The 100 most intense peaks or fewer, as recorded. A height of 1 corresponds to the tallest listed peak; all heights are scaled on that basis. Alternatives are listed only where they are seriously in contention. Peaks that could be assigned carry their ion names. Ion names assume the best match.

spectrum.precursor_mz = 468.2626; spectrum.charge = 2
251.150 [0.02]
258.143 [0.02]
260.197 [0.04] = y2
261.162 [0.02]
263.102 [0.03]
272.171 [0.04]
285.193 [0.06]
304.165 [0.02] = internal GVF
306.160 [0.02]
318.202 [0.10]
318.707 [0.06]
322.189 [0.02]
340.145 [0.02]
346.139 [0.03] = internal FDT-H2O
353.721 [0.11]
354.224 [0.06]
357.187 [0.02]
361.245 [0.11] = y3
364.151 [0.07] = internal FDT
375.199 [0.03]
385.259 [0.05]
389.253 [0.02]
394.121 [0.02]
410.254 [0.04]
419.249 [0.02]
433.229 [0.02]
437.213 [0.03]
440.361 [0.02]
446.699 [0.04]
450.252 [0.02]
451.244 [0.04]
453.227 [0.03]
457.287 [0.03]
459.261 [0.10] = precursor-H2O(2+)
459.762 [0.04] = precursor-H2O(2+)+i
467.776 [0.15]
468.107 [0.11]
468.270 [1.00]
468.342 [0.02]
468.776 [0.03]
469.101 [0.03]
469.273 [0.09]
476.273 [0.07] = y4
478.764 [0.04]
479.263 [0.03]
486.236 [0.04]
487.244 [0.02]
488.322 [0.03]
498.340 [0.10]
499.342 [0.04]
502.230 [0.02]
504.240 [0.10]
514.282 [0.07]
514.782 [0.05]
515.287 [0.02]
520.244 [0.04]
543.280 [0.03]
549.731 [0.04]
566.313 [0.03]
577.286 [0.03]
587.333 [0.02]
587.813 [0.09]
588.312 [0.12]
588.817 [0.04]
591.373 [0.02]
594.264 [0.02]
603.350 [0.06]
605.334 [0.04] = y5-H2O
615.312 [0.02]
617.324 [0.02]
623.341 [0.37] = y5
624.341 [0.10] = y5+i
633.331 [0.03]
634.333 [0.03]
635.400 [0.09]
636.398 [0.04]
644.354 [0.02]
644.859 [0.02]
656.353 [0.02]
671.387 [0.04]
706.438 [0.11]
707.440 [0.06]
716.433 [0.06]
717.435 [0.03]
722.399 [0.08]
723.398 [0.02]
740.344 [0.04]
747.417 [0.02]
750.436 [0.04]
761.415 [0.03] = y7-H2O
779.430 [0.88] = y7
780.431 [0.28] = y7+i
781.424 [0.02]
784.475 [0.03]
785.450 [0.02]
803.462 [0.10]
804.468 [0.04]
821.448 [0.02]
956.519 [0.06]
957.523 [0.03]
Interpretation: GVGVFDTLK (high)
PTMs: none; Formula: C43H70N10O13; Theoretical neutral mass: 934.5124 Da; Matched intensity: 32%; Backbone bonds with an ion: 5 of 8; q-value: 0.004; Neutral mass: 934.511 Da; Residues whose order the peaks leave open: G1-V2, G3-V4, L8-K9

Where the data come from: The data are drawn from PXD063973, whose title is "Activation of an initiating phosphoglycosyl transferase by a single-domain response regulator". The sample material stems from Myxococcus xanthus DK 1622. Sample details: strain: DK1622 background; material: cells. Digestion enzyme: trypsin. Instrument = Orbitrap Exploris 480; fragmentation = HCD.